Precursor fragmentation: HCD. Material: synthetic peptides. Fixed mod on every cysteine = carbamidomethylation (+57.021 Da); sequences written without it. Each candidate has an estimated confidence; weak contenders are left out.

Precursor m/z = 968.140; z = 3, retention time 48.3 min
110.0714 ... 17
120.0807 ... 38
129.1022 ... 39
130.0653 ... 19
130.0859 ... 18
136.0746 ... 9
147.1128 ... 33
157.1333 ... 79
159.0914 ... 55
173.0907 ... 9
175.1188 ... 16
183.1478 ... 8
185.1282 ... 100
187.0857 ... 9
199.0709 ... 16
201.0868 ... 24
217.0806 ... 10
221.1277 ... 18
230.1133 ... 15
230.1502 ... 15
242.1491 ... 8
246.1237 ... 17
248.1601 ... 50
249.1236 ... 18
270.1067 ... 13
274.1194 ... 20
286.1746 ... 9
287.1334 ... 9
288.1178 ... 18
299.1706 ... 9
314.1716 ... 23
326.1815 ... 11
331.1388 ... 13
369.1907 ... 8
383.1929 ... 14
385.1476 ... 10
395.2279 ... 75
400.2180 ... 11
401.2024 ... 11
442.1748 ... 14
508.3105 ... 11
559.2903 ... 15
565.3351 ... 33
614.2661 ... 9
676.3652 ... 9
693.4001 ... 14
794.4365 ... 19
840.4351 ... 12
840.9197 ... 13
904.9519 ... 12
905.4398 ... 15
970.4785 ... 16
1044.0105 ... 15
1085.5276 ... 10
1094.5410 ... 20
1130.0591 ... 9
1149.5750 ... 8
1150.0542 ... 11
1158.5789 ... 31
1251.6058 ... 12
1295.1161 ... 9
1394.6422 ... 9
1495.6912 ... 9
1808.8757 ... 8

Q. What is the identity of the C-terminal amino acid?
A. Lysine, written K.

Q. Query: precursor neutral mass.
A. It is 2901.398 Da, since (m/z − 1.00728) × 3 gives that value.

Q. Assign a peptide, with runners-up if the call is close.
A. LAESWGATFMESSARENQLTQGIFTK (99%)

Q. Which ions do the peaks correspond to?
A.
  120.0807 imm F
  129.1022 y1-H2O
  130.0859 y1-NH3
  147.1128 y1
  157.1333 a2
  159.0914 imm W
  173.0907 AT internal
  185.1282 b2
  199.0709 ES-H2O internal
  201.0868 AE internal
  217.0806 ES internal
  221.1277 TF-CO internal
  230.1133 TQ internal
  230.1502 y2-H2O
  242.1491 QL internal
  246.1237 SW-CO internal
  248.1601 y2
  249.1236 TF internal
  270.1067 AES-H2O internal
  274.1194 SW internal
  286.1746 a3
  287.1334 TQG internal
  288.1178 AES internal
  299.1706 QGI internal
  314.1716 b3
  331.1388 SWG internal
  383.1929 b4-H2O
  395.2279 y3
  400.2180 LTQG internal
  401.2024 b4
  508.3105 y4
  565.3351 y5
  676.3652 y6-NH3
  693.4001 y6
  794.4365 y7
  840.4351 y15++
  904.9519 y16++
  970.4785 y17++
  1044.0105 y18++
  1085.5276 y19-H2O++
  1094.5410 y19++
  1130.0591 y20++
  1149.5750 y21-H2O++
  1150.0542 y21-NH3++
  1158.5789 y21++
  1251.6058 y22++
  1295.1161 y23++

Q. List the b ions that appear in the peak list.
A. b2, b3 and b4.

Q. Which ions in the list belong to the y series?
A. y1, y2, y3, y4, y5, y6, y7, y15, y16, y17, y18, y19, y20, y21, y22 and y23.

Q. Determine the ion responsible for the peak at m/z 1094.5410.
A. m/z 1094.5410: y19++, the last 19 residues (TFMESSARENQLTQGIFTK), charge 2+.